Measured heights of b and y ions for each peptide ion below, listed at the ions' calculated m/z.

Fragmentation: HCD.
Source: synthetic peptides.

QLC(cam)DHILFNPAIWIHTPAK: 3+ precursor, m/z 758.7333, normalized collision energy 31
147.113	14	y1
218.150	5	y2
242.150	10	b2
277.158	1	y5(2+)
315.203	51	y3
327.637	3	b5(2+)
333.700	1	y6(2+)
384.179	9	b6(2+)
416.250	29	y4
426.740	12	y7(2+)
440.721	7	b7(2+)
483.282	13	y8(2+)
514.255	6	b8(2+)
517.208	1	b4
553.309	41	y5
567.327	45	y10(2+)
571.277	37	b9(2+)
619.803	15	b10(2+)
624.348	9	y11(2+)
654.266	14	b5
655.322	19	b11(2+)
666.393	37	y6
697.883	2	y12(2+)
711.864	3	b12(2+)
767.350	19	b6
804.903	2	b13(2+)
852.473	100	y7
880.435	22	b7
965.557	67	y8
1017.025	5	y17(2+)
1027.503	17	b8
1036.594	13	y9
1133.647	35	y10
1141.546	35	b9
1247.690	7	y11
1309.636	7	b11
1422.720	3	b12

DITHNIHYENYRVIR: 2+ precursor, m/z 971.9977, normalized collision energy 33
175.119	37	y1
288.203	5	y2
387.271	6	y3
467.225	12	b4
581.268	32	b5
625.325	5	y9(2+)
681.867	5	y10(2+)
694.352	25	b6
706.436	3	y5
738.889	11	y11(2+)
778.866	3	b12(2+)
807.418	21	y12(2+)
820.479	11	y6
831.411	11	b7
857.942	18	y13(2+)
884.942	5	b14(2+)
914.484	100	y14(2+)
949.521	6	y7
1112.585	9	y8
1123.517	8	b9
1249.644	17	y9
1362.728	3	y10
1476.771	5	y11
1768.877	9	b14

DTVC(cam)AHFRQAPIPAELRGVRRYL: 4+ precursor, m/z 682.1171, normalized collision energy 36
132.102	6	y1
217.082	40	b2
316.150	4	b3
344.886	1	y8(3+)
382.232	1	y6(2+)
443.930	7	y11(3+)
451.266	5	y3
460.283	3	y7(2+)
476.181	2	b4
494.227	6	b8(2+)
513.975	1	y13(3+)
516.825	30	y8(2+)
547.218	1	b5
558.256	11	b9(2+)
581.346	2	y9(2+)
593.775	12	b10(2+)
616.865	6	y10(2+)
632.374	8	y16(3+)
642.301	3	b11(2+)
665.391	35	y11(2+)
681.397	16	y17(3+)
684.277	2	b6
698.843	2	b12(2+)
721.933	3	y12(2+)
727.083	24	y18(3+)
750.763	36	y19(3+)
763.457	3	y6
770.460	35	y13(2+)
804.106	100	y20(3+)
805.978	6	y14(2+)
837.129	37	y21(3+)
870.007	4	y15(2+)
1186.542	2	b10

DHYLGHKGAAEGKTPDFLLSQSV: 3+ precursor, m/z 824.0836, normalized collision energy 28
118.086	22	y1
205.118	73	y2
253.093	100	b2
333.177	18	y3
416.156	66	b3
420.209	18	y4
426.212	13	b7(2+)
529.241	16	b4
533.293	23	y5
590.281	31	b11(2+)
682.839	18	b13(2+)
733.363	39	b14(2+)
851.416	16	b7
969.479	88	b18(2+)
1026.021	96	b19(2+)
1069.537	48	b20(2+)